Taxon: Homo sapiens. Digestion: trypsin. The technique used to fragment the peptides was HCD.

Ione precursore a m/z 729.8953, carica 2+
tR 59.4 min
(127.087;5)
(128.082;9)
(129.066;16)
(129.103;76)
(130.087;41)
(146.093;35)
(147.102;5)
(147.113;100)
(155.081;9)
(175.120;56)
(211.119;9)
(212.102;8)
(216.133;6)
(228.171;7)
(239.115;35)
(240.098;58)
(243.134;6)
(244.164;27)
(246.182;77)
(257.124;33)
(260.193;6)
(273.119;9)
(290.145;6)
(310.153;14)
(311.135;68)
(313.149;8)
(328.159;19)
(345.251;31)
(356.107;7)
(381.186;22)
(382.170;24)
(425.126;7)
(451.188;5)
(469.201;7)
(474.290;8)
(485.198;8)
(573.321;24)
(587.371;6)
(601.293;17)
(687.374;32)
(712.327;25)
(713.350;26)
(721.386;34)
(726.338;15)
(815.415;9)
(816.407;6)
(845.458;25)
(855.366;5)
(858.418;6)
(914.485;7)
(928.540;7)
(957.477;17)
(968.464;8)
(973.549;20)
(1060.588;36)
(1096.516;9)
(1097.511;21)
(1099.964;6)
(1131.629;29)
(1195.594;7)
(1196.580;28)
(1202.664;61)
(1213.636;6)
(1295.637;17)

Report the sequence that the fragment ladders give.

The precursor appears at m/z 729.8953 with charge 2+; its neutral mass is 1457.776 Da.

Stepping through the y ions from the C-terminus, beginning from water plus a proton (19.018):
y1 147.113: +128.095 = K
y2 246.182: +99.069 = V
y3 345.251: +99.069 = V
y4 474.290: +129.039 = E
y5 587.371: +113.081 = L/I
y7 845.458: +258.087 = a gap consistent with E + E
y8 973.549: +128.091 = K
y9 1060.588: +87.039 = S
y10 1131.629: +71.041 = A
y11 1202.664: +71.035 = A
Whole peptide (MH+) minus the last y ion: 256.12 = a gap consistent with Q + Q

From the N-terminus, the b series, with one proton (1.007) as its origin:
b2 257.124: +256.117 = a gap consistent with Q + Q
b3 328.159: +71.035 = A

The steps fix <256.117>AASK<258.087>LEVVK, where a mass stands for residues that they leave open. Read L as L or I.

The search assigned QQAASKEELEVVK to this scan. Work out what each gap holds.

QQ weighs 256.117, for the gap of 256.117.
EE weighs 258.085, for the gap of 258.087.
Total: 1457.773 Da calculated, 1457.776 Da from the precursor.

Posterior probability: 0.99
Peak assignments: 147.113 (y1), 246.182 (y2), 345.251 (y3), 474.290 (y4), 587.371 (y5), 845.458 (y7), 973.549 (y8), 1060.588 (y9), 1131.629 (y10), 1202.664 (y11), 257.124 (b2), 328.159 (b3), 129.103 (y1-H2O), 130.087 (y1-NH3), 228.171 (y2-H2O), 239.115 (b2-H2O), 240.098 (b2-NH3), 310.153 (b3-H2O), 311.135 (b3-NH3), 381.186 (b4-H2O), 382.170 (b4-NH3), 469.201 (b5-NH3), 726.338 (b7-NH3), 968.464 (b9-NH3), 1096.516 (b10-H2O), 1097.511 (b10-NH3), 1195.594 (b11-H2O), 1196.580 (b11-NH3), 1295.637 (b12-NH3), 721.386 (precursor-NH3^2), 216.133 (int. SK), 243.134 (int. EL)